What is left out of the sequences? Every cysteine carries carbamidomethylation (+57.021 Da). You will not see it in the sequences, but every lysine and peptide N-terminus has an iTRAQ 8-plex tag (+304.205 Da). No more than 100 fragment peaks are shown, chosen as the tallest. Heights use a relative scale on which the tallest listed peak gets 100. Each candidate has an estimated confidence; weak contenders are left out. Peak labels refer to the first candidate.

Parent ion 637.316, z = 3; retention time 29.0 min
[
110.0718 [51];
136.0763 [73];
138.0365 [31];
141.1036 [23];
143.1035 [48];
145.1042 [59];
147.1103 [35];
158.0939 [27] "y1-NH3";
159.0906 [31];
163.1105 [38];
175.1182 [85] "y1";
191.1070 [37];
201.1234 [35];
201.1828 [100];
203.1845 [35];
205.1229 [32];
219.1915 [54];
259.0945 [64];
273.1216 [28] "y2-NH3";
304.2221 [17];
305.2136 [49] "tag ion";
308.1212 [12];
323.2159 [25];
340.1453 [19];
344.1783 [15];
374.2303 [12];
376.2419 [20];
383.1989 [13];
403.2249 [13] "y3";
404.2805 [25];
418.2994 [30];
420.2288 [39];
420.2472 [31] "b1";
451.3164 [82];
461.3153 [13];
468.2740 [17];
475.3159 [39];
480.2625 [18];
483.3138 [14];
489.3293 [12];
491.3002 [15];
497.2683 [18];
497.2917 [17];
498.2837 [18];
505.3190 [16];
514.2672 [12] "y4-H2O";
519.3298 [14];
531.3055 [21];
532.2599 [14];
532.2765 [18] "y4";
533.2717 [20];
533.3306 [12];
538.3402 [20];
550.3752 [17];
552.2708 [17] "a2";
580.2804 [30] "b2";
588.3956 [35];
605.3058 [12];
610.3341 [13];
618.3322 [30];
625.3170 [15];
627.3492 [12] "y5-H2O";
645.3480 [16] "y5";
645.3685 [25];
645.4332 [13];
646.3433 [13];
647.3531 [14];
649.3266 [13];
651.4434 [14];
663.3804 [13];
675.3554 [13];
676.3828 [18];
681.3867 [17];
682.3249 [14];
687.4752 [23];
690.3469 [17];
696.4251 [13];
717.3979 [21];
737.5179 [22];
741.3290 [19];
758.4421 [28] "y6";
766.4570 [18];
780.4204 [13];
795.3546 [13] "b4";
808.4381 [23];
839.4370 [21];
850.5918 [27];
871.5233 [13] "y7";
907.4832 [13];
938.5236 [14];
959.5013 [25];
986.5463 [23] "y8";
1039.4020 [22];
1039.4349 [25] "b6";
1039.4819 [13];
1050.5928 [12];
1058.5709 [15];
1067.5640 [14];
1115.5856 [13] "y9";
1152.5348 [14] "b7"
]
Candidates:
1. DCSQEDLLIEIDR [99%]
Elemental formula: C72[13C]7H132N21[15N]O30S
Monoisotopic mass: 1908.9406 Da
Intensity explained: 19%
Bonds covered: 10 of 12

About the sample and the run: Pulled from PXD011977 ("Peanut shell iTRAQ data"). Sample origin: Arachis hypogaea. Cleaved with trypsin. These spectra were measured on TripleTOF 5600.